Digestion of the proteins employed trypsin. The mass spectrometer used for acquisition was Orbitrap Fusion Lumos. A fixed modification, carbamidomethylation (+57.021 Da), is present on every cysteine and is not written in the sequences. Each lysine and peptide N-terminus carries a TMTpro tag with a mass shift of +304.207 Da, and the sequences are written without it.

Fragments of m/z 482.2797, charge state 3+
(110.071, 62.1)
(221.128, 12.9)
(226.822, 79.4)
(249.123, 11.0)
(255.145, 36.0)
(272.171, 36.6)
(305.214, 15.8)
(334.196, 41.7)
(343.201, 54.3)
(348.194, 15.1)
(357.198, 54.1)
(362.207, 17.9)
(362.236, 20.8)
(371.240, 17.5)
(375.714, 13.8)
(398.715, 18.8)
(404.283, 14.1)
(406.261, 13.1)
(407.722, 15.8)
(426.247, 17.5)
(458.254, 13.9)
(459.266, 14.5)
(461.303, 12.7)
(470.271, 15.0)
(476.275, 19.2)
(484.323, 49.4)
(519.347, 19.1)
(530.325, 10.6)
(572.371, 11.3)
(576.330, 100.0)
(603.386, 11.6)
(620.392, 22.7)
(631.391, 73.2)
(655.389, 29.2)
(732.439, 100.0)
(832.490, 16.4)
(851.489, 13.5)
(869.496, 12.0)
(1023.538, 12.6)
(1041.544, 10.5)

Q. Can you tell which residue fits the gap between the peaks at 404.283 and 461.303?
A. Peak-to-peak difference 57.020; matches glycine (G), residue mass 57.021.

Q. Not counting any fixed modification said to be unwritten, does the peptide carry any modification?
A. Yes, record deamidation on N3.

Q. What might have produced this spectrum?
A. {"VGN(+0.98)HTFLVPR": "very strong, 99%"}

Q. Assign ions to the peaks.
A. 110.071 = H immonium | 221.128 = TF-CO internal | 249.123 = TF internal | 255.145 = y2-NH3 | 272.171 = y2 | 305.214 = intact tag | 348.194 = b4-H2O(2+) | 357.198 = b4(2+) | 362.207 = TFL internal | 371.240 = y3 | 398.715 = b5-H2O(2+) | 404.283 = b1 | 407.722 = b5(2+) | 426.247 = y7-H2O(2+) | 461.303 = b2 | 476.275 = precursor-H2O(3+) | 484.323 = y4 | 576.330 = b3 | 631.391 = y5 | 732.439 = y6 | 851.489 = y7-H2O | 869.496 = y7 | 1023.538 = y9-H2O | 1041.544 = y9